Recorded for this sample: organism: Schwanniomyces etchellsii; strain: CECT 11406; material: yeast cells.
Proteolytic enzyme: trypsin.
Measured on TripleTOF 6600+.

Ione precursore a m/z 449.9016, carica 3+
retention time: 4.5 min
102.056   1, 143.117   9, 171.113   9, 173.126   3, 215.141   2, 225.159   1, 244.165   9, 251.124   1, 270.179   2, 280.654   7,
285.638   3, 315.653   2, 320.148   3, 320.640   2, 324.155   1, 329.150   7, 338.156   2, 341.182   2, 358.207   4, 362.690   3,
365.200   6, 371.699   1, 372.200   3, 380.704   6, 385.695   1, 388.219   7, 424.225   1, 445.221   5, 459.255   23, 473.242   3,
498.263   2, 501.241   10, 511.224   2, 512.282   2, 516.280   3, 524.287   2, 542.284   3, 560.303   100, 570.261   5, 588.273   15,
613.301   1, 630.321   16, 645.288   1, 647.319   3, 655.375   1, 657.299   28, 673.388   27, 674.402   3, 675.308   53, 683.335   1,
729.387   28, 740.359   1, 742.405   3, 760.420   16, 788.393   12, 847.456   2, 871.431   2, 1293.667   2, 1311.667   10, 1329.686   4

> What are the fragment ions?
244.165: y2 | 358.207: y3 | 459.255: y4 | 560.303: y5 | 280.654: y5^2+ | 673.388: y6 | 760.420: y7 | 847.456: y8 | 424.225: y8^2+ | 372.200: b3 | 501.241: b4 | 251.124: b4^2+ | 588.273: b5 | 675.308: b6 | 338.156: b6^2+ | 788.393: b7 | 445.221: b8^2+ | 341.182: y3-NH3 | 655.375: y6-H2O | 742.405: y7-H2O | 570.261: b5-H2O | 285.638: b5-H2O^2+ | 657.299: b6-H2O | 329.150: b6-H2O^2+ | 385.695: b7-H2O^2+ | 871.431: b8-H2O | 102.056: imm. E

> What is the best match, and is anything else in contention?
{"SRQESSITTNPK": "99%"}
Likely also present: AVVNQPSGK (2+), giving 171.113: b2 | 270.179: b3 | 388.219: y4 | 512.282: b5 | 516.280: y5 | 630.321: y6 | 729.387: y7